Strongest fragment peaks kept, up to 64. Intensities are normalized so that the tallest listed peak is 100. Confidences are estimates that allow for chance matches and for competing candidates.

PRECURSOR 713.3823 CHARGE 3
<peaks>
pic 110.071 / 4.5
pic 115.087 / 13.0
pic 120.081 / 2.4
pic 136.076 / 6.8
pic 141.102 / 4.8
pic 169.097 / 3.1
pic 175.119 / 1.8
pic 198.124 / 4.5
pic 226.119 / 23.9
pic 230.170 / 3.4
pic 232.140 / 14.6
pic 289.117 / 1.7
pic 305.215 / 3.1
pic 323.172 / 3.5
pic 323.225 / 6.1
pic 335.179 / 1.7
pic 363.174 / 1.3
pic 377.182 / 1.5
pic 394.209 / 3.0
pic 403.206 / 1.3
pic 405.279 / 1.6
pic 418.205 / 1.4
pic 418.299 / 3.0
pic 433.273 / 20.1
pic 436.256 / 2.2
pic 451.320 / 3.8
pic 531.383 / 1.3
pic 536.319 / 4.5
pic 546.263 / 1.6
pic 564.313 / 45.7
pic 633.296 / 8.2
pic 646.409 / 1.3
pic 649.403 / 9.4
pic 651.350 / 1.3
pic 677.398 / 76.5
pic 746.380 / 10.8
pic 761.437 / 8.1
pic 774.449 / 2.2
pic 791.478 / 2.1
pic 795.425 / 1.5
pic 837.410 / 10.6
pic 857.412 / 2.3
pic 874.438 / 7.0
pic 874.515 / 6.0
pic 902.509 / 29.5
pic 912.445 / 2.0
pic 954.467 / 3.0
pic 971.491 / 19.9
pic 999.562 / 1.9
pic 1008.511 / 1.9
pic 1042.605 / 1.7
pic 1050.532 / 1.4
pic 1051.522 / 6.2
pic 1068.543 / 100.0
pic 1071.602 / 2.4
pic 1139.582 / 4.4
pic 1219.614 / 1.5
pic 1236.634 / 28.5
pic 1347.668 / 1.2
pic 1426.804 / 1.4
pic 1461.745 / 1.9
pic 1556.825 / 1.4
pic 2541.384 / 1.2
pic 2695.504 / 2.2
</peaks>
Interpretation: [+304.2071]-QMLPQPAPPQLSQADGR
Estimated confidence: 99%
Runners-up: none
Elemental formula: C86[13C]7H153N25[15N]2O28S; Calculated monoisotopic mass: 2137.1275 Da; Matched intensity: 84%; Backbone bonds with an ion: 15 of 16
Interpreted peaks:
* 175.119 = y1
* 232.140 = y2
* 418.205 = y4
* 546.263 = y5
* 633.296 = y6
* 746.380 = y7
* 874.438 = y8
* 971.491 = y9
* 1068.543 = y10
* 1139.582 = y11
* 1236.634 = y12
* 1461.745 = y14
* 433.273 = b1
* 564.313 = b2
* 677.398 = b3
* 774.449 = b4
* 902.509 = b5
* 999.562 = b6
* 857.412 = y8-NH3
* 954.467 = y9-NH3
* 1050.532 = y10-H2O
* 1051.522 = y10-NH3
* 1219.614 = y12-NH3
* 1347.668 = y13-NH3
* 1556.825 = y15-H2O
* 405.279 = a1
* 536.319 = a2
* 649.403 = a3
* 874.515 = a5
* 141.102 = int. PA-CO
* 169.097 = int. PA
* 198.124 = int. PQ-CO
* 226.119 = int. PQ
* 323.172 = int. PQP
* 394.209 = int. PQPA
* 436.256 = int. LPQP
* 651.350 = int. PPQLSQ
* 305.215 = intact tag

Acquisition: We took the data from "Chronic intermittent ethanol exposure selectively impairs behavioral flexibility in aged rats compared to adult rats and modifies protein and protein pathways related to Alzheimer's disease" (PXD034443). The biological material was derived from Rattus norvegicus. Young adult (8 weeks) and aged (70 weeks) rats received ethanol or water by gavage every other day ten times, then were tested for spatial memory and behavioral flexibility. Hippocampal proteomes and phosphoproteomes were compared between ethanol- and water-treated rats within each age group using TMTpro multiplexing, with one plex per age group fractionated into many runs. Recorded for this sample: material: hippocampus; time: young adult (8 weeks old at start); tmt mix: ethanol gavage and water gavage rats; fraction: 3. Cleaved with trypsin. The experiment used Q Exactive HF as its mass spectrometer.